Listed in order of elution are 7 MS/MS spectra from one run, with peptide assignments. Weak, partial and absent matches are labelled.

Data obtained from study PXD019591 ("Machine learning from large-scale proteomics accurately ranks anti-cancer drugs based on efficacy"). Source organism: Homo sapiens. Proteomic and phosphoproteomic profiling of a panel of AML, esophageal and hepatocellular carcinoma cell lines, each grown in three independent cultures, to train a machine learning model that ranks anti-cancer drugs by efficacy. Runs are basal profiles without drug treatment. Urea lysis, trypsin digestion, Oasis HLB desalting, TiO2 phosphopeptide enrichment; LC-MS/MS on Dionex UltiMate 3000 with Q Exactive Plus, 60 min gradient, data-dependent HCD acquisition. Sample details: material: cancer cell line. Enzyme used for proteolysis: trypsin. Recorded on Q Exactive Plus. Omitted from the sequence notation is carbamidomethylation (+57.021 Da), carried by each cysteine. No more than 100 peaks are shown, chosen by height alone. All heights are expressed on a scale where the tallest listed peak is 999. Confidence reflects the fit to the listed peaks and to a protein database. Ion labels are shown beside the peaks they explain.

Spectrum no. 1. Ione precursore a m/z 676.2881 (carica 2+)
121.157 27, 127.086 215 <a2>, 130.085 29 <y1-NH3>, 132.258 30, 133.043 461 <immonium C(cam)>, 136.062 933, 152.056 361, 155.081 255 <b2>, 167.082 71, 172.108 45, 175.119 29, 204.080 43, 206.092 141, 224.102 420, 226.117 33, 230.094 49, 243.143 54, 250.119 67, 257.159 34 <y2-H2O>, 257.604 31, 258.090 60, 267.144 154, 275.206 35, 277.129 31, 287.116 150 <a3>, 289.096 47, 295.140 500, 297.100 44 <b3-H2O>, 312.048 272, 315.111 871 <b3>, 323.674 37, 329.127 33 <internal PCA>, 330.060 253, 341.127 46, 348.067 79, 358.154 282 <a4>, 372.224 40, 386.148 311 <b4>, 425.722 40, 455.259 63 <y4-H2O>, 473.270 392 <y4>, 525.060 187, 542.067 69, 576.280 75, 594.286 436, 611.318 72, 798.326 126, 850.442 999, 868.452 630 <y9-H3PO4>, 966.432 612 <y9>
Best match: GPCAPAASS(+79.97)PTQK 0.60 or GPCAPAAS(+79.97)SPTQK 0.30
Precursor neutral mass: 1350.562 Da

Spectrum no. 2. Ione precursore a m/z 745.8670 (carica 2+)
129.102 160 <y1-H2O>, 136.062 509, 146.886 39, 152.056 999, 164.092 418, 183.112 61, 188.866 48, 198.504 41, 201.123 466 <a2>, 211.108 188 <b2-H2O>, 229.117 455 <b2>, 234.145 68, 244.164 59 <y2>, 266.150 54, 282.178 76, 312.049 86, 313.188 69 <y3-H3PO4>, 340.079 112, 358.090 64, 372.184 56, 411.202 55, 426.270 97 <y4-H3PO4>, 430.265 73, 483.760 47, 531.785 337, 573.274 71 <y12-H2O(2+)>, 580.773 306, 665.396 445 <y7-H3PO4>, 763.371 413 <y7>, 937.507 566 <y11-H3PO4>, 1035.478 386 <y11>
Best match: EVVQGSGAPAALS(+79.97)PK 0.90
Precursor neutral mass: 1489.719 Da | Residues whose order the peaks leave open: E1-V2, V3-Q4, G5-A8, P9-S13, P14-K15

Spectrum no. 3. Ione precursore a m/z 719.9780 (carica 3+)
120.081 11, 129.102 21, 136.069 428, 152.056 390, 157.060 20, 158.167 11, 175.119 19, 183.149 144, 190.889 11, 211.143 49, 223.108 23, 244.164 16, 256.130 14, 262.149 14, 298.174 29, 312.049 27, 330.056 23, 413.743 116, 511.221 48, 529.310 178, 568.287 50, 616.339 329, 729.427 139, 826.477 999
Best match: none found
Precursor neutral mass: 2156.912 Da

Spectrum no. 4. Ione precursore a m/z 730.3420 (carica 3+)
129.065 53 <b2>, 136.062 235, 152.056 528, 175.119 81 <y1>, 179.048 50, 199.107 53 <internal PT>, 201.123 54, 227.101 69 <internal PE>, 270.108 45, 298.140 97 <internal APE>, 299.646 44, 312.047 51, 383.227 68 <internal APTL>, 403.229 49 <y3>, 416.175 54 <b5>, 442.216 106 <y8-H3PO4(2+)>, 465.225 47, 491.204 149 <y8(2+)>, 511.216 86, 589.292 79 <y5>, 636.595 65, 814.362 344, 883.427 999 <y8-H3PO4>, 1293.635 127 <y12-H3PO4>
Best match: GADTAPTLAPEALPS(+79.97)QGEVER 0.90
Precursor neutral mass: 2188.004 Da | Residues whose order the peaks leave open: G1-A2, D3-A5, P6-L13, P14-Q16, G17-E18, V19-E20

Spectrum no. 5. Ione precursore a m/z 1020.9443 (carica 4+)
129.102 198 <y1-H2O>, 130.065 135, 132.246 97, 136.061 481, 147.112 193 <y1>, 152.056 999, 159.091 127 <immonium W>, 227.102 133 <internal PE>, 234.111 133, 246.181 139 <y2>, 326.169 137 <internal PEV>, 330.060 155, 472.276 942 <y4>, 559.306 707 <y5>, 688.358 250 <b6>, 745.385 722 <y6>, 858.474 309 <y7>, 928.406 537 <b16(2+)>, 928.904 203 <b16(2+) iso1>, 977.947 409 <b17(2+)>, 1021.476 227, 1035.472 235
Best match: RTETSLPETEVDHNMDVNT(+79.97)EEDDDGELALWSPEVK 0.80 or RTETSLPET(+79.97)EVDHNMDVNTEEDDDGELALWSPEVK 0.05
Precursor neutral mass: 4079.748 Da

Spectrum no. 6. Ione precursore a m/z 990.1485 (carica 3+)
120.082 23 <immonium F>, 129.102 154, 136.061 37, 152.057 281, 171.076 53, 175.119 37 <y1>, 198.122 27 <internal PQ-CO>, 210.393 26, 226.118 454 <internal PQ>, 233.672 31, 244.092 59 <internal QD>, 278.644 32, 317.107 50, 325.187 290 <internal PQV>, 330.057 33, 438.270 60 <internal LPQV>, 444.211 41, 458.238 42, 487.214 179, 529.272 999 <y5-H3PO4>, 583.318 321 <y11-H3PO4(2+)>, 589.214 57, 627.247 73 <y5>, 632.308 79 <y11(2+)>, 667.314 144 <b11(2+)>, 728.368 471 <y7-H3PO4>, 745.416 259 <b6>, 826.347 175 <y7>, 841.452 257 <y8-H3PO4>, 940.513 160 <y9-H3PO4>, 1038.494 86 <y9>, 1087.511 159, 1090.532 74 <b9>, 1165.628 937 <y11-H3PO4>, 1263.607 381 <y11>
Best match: KFQDLLSEENESTALPQVLAQPS(+79.97)TSR 0.45 or KFQDLLSEENESTALPQVLAQPSTS(+79.97)R 0.25 or KFQDLLSEENESTALPQVLAQPST(+79.97)SR 0.15
Precursor neutral mass: 2967.424 Da

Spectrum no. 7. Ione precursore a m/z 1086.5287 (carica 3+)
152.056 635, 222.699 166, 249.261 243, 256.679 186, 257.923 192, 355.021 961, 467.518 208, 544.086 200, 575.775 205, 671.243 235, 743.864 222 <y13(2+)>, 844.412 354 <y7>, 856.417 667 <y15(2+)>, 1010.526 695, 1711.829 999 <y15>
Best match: IS(+79.97)PEQVDTSSLPLVPQHSFASLPLNESER 0.30 or ISPEQVDTSS(+79.97)LPLVPQHSFASLPLNESER 0.15 or ISPEQVDTS(+79.97)SLPLVPQHSFASLPLNESER 0.05
Precursor neutral mass: 3256.564 Da